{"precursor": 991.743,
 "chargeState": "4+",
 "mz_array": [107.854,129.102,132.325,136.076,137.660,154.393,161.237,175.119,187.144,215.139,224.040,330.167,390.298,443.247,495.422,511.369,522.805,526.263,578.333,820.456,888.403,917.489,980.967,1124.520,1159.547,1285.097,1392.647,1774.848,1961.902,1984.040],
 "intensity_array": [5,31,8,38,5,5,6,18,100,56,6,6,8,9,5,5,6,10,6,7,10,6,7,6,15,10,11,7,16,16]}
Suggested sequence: TLIDTLKPDQGTISYGSNVSVGYYDQEQAELTSSKR
Match confidence: 60%
Observed mass: 3962.943 Da
Marked peaks: 187.14 (a2+) | 215.14 (b2+) | 136.08 (imm(Y)) | 175.12 (y1+) | 1159.55 (y21++) | 443.25 (b4+) | 980.97 (y17++) | 1774.85 (y15+) | 820.46 (y7+) | 330.17 (internal IDT) | 578.33 (y5+)

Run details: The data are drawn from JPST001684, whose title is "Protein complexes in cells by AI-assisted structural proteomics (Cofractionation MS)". The sample was obtained from Bacillus subtilis subsp. subtilis str. 168. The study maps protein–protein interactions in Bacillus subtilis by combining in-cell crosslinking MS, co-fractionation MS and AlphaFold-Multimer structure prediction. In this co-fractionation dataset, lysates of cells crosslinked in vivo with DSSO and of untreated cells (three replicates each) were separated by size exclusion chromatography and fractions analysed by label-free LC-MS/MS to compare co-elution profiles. Sample details: strain: 168. Peptides were generated by digestion with trypsin. Tandem mass spectra were obtained on Q Exactive.